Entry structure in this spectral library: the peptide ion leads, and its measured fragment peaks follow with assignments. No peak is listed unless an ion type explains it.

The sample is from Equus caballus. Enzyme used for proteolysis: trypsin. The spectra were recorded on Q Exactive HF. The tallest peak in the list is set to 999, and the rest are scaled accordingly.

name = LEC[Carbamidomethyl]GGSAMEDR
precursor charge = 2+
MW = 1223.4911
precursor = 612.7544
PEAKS
133.0434 = 317 [immonium C(cam)]
175.1194 = 325 [y1]
215.1389 = 897 [a2]
243.1346 = 344 [b2]
708.2981 = 288 [y6]
765.3201 = 378 [y7]
822.3380 = 999 [y8]
982.3704 = 929 [y9]
P(correct): 0.99